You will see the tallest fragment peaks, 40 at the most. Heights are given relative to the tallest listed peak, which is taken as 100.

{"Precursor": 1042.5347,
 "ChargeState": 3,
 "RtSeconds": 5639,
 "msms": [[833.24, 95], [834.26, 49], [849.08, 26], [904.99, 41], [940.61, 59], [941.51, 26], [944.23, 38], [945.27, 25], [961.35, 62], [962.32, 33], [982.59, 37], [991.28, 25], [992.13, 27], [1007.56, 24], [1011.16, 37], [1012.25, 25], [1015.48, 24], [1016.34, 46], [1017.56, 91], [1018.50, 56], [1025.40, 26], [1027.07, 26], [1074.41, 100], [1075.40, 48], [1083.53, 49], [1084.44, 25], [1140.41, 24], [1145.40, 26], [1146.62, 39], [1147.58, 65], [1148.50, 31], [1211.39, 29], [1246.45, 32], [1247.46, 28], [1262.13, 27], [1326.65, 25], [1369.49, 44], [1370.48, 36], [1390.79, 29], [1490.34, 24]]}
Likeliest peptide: IQLLEEELDRAQEQLATALQN(deam)LEEAEK
Match confidence: weak, 60%
Competing matches: IQLLEEELDRAQEQLATALQ(deam)NLEEAEK [very weak, 15%]
Positional isomers that this scan does not fully resolve.
Peak labels (first sequence):
y7: 833.24
y7 iso1: 834.26
b15(2+): 904.99
b16(2+): 940.61
y8: 961.35
y8 iso1: 962.32
b17(2+): 991.28
y9: 1074.41
y9 iso1: 1075.40
b9 or b19(2+): 1083.53
y10: 1145.40
b20(2+): 1147.58
y11: 1246.45
y11 iso1: 1247.46
b26(2+): 1490.34

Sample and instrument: Peptides were produced with trypsin as the protease. MS/MS fragmentation: CID. Fragments were measured at unit resolution, so match them within 0.5 m/z.